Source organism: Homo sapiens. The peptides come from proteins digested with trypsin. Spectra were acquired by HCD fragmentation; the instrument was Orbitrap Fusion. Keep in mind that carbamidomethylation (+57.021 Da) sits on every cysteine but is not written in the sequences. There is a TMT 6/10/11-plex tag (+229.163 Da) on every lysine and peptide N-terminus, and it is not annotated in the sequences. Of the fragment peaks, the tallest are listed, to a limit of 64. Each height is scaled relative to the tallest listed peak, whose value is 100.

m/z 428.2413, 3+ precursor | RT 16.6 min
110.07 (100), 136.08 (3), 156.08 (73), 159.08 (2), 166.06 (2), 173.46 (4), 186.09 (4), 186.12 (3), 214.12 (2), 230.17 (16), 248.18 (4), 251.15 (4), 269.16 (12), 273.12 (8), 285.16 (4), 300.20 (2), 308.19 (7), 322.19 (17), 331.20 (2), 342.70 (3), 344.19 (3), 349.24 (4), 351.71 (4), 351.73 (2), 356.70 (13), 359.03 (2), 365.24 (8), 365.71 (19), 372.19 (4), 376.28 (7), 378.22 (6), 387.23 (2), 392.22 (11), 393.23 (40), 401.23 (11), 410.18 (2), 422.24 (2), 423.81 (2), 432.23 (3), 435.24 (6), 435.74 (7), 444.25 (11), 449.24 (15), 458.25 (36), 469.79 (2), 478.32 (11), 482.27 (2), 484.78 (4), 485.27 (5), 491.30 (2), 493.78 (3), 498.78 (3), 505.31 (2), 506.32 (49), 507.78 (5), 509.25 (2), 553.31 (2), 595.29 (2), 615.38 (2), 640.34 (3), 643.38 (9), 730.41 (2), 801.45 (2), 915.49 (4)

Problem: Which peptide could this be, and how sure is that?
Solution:
1. YIHSANVLH [99%]

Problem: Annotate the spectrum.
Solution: immonium H at 110.07, immonium Y at 136.08, y1 at 156.08, internal SA at 159.08, internal AN at 186.09, y6+++ at 214.12, cleaved tag at 230.17, y2-H2O at 251.15, y2 at 269.16, internal SAN at 273.12, internal ANV at 285.16, b3++ at 322.19, b4-H2O++ at 356.70, a1 at 365.24, b4++ at 365.71, internal SANV at 372.19, b5-H2O++ at 392.22, b1 at 393.23, b5++ at 401.23, internal HSAN at 410.18, precursor-H2O+++ at 422.24, b6-H2O++ at 449.24, b6++ at 458.25, a2 at 478.32, y4 at 482.27, b7-H2O++ at 498.78, b2 at 506.32, b7++ at 507.78, y5 at 553.31, a3 at 615.38, y6 at 640.34, b3 at 643.38, b4 at 730.41, b5 at 801.45, b6 at 915.49